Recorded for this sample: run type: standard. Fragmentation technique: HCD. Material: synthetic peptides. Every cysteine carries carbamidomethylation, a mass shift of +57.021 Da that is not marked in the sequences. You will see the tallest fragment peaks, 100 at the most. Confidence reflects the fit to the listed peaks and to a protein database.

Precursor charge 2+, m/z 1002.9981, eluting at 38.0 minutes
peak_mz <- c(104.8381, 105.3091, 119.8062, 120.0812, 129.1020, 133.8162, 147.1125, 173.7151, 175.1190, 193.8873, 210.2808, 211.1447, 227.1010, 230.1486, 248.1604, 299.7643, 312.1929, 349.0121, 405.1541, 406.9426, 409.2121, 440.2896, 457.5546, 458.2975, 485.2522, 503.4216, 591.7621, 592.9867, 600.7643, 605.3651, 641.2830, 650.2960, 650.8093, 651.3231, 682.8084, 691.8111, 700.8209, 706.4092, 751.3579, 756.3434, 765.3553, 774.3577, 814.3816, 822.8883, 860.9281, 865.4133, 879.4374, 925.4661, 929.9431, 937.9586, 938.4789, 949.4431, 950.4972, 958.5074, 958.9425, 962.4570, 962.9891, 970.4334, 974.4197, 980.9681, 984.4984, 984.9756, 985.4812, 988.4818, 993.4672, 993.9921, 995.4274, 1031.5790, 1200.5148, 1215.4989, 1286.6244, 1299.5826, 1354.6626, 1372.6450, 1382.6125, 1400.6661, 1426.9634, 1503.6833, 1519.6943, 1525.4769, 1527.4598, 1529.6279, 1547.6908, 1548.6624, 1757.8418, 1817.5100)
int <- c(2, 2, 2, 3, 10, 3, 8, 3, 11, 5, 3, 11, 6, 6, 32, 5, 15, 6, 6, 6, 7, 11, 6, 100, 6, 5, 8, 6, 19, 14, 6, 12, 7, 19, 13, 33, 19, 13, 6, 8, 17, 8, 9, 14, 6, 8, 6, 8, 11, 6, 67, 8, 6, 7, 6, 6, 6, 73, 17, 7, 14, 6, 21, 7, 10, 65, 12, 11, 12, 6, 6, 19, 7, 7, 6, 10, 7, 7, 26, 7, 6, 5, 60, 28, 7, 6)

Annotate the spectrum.
y1+: 147.1125
y2+: 248.1604
y4+: 458.2975
y5+: 605.3651
y6+: 706.4092
y9+: 1031.5790
y11+: 1354.6626
y15++: 938.4789
b5+: 651.3231
b6+: 814.3816
b7+: 974.4197
b9+: 1200.5148
b9++: 600.7643
b10+: 1299.5826
b10++: 650.2960
b11++: 700.8209
b12+: 1547.6908
b12++: 774.3577
b13++: 822.8883
b14+: 1757.8418
b15++: 929.9431
y1-H2O+: 129.1020
y2-H2O+: 230.1486
y4-H2O+: 440.2896
y14-H2O++: 860.9281
b9-H2O++: 591.7621
b10-H2O++: 641.2830
b11-H2O+: 1382.6125
b11-H2O++: 691.8111
b12-H2O++: 765.3553
p-H2O++: 993.9921
internal PL: 211.1447
internal PE: 227.1010
internal PLT: 312.1929
immonium F: 120.0812

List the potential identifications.
EHRLDYCPEVTFPLTK - secure, 99%

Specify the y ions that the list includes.
y1, y2, y4, y5, y6, y9, y11 and y15.

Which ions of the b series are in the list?
b5, b6, b7, b9, b10, b11, b12, b13, b14 and b15.

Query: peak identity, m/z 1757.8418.
Identity of m/z 1757.8418: b14+ - the first 14 residues (EHRLDYCPEVTFPL), charge 1+.

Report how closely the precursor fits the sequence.
From the calculated m/z, 1002.9960, an error of +2.1 ppm follows.